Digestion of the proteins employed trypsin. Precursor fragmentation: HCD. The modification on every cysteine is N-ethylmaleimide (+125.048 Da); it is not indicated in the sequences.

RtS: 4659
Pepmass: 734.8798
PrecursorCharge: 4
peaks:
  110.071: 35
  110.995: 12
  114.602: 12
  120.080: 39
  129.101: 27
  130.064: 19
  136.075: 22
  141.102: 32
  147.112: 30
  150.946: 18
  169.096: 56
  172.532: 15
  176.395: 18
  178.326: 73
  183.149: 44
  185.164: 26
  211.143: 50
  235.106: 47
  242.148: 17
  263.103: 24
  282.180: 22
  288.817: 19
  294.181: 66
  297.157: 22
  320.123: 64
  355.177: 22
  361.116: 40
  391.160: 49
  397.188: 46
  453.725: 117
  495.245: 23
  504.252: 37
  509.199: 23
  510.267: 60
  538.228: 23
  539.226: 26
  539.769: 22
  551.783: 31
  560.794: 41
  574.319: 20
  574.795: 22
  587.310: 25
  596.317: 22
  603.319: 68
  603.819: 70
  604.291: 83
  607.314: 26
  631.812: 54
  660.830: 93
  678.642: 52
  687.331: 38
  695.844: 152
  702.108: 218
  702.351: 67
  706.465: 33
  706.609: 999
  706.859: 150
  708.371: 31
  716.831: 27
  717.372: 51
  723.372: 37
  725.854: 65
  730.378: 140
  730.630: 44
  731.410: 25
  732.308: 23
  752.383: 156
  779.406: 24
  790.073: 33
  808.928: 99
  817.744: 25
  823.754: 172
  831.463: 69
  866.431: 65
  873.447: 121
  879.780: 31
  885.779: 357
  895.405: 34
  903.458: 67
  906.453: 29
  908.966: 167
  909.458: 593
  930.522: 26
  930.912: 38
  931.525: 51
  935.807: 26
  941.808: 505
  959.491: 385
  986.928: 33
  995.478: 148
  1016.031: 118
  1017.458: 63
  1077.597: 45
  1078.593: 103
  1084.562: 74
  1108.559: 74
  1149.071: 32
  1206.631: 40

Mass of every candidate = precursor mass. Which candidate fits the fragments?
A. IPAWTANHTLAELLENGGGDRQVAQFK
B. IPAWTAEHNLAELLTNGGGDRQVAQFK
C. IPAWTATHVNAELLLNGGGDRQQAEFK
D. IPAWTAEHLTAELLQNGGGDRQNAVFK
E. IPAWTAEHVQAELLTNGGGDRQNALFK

D, which is IPAWTAEHLTAELLQNGGGDRQNAVFK. Matching the b and y ions to the spectrum gives 10 for A, 15 for B, 12 for C, 28 for D and 15 for E.

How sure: 99%
Fragment matches: 110.071 is immonium H, 120.080 is immonium F, 129.101 is y1-H2O, 141.102 is int PA-CO, 147.112 is y1, 169.096 is int PA, 183.149 is a2, 211.143 is b2, 242.148 is int LQ, 282.180 is b3, 294.181 is y2, 355.177 is int PAW, 453.725 is b8²⁺, 510.267 is b9²⁺, 551.783 is b10-H2O²⁺, 560.794 is b10²⁺, 574.795 is y11²⁺, 587.310 is b11-H2O²⁺, 596.317 is b11²⁺, 631.812 is y12²⁺, 660.830 is b12²⁺, 687.331 is y13-NH3²⁺, 695.844 is y13²⁺, 706.609 is y26⁴⁺, 706.859 is y26⁴⁺ iso1, 708.371 is b13-H2O²⁺, 717.372 is b13²⁺, 723.372 is y20³⁺, 730.378 is parent-H2O⁴⁺, 730.630 is parent-NH3⁴⁺, 752.383 is y14²⁺, 790.073 is y22³⁺, 808.928 is y15²⁺, 823.754 is y23³⁺, 873.447 is y16²⁺, 885.779 is y24³⁺, 906.453 is b8, 908.966 is y17²⁺, 909.458 is y25³⁺, 941.808 is y26³⁺, 959.491 is y18²⁺, 1016.031 is y19²⁺, 1084.562 is y20²⁺, 1149.071 is y21²⁺